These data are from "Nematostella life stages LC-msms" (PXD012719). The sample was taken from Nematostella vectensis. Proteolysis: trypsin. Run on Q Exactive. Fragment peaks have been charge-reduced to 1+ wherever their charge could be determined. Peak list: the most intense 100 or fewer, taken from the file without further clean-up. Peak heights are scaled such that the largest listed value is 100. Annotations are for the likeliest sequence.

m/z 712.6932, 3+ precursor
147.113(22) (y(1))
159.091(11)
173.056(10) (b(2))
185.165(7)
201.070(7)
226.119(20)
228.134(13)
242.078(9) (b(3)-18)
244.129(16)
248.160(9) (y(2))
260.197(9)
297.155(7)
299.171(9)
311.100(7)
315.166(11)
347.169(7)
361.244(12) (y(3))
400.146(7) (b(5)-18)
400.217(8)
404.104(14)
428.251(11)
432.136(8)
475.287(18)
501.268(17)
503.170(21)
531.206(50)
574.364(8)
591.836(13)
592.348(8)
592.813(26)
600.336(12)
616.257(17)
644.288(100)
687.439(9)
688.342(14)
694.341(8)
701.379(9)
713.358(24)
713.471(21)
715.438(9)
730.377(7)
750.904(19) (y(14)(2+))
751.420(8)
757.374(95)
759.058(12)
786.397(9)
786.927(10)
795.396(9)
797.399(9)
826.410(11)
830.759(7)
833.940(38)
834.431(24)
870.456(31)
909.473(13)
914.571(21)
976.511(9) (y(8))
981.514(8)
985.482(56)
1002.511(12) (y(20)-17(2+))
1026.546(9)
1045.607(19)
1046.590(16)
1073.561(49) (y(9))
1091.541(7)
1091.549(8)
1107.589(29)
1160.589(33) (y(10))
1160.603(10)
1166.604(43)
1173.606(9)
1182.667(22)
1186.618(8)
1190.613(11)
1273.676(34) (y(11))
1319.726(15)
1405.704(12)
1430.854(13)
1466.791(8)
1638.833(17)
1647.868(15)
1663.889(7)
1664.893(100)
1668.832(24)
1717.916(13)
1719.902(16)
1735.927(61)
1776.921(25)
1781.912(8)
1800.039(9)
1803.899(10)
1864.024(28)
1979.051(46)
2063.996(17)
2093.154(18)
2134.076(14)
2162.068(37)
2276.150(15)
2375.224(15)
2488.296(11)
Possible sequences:
  DGSSAFAGAVISPHYDSLLTK (prob. 90%)
Mods: none
Molecular formula: C95H146N24O32
Theoretical neutral mass: 2135.0535 Da
Share of listed intensity explained: 12%
Neutral mass: 2135.058 Da